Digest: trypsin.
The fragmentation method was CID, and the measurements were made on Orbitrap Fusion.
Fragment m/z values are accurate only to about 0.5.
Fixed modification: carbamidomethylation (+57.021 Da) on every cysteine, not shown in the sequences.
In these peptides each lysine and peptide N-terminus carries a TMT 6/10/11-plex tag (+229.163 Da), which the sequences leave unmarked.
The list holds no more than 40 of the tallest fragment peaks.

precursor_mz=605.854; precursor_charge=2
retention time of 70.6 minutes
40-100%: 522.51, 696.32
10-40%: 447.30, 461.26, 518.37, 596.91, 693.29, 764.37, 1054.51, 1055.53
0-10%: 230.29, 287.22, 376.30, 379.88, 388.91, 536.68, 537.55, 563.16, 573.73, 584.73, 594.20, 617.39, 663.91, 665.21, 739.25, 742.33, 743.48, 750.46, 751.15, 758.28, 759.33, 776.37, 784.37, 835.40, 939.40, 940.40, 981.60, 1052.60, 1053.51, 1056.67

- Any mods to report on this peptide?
  Negative.

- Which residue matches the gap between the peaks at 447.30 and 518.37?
  Subtraction gives 71.07, which matches the residue mass of alanine (A) (71.04).

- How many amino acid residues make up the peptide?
  7 residues long.

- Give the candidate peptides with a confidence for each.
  {"GCFVAAK": "99%"}

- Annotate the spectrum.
  447.30: y(2)
518.37: y(3)
764.37: b(5) or y(5)
596.91: precursor-H2O^2
693.29: b(4)
376.30: y(1)
617.39: y(4)
594.20: b(3)
835.40: b(6)
287.22: b(1)

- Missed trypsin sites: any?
  Zero missed sites.

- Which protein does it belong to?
  Pyruvate kinase (PAPYR_2886, A0ABQ8UQU1), residues 218 to 224.

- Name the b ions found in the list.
  b1, b3, b4 and b6.